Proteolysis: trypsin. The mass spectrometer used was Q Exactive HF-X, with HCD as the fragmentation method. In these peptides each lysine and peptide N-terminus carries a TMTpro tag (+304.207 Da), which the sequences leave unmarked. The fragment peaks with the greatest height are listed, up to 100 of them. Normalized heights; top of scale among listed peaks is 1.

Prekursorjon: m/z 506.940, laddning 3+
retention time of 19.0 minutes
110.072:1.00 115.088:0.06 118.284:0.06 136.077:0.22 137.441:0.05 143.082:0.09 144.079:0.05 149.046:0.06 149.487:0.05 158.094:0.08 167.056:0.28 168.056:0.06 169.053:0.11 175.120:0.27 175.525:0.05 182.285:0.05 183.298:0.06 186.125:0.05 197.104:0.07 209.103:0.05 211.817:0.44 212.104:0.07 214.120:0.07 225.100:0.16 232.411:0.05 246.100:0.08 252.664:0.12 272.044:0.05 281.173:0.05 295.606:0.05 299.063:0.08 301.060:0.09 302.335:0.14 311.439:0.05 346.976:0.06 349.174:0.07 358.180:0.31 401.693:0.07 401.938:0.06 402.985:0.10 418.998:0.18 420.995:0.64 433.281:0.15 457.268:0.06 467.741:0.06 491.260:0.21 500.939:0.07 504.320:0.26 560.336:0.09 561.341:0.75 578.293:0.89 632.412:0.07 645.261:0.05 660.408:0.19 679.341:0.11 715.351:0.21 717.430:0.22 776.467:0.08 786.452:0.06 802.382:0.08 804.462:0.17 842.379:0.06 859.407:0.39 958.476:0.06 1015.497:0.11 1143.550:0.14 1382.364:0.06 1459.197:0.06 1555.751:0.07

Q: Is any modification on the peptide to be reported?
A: None to report.

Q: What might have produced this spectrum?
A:
- AGAGVGSHSSTQR [very strong, 99%]

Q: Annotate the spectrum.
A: 110.072 H immonium, 158.094 y1-NH3, 175.120 y1, 197.104 SH-CO internal, 214.120 GVG internal, 225.100 SH internal, 349.174 y6-H2O²⁺, 358.180 y6²⁺, 401.693 y7²⁺, 433.281 b2, 491.260 y4, 500.939 precursor-H2O³⁺, 504.320 b3, 561.341 b4, 578.293 y5, 632.412 a5, 660.408 b5, 715.351 y6, 717.430 b6, 776.467 a7, 786.452 b7-H2O, 802.382 y7, 804.462 b7, 842.379 y8-NH3, 859.407 y8, 958.476 y9, 1015.497 y10, 1143.550 y12

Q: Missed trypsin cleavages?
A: Zero.

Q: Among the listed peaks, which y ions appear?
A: y1, y4, y5, y6, y7, y8, y9, y10 and y12.

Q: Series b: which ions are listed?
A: b2, b3, b4, b5, b6 and b7.

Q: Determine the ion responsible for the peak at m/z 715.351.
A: m/z 715.351 is labelled y6, which refers to the last 6 residues (HSSTQR), charge 1+.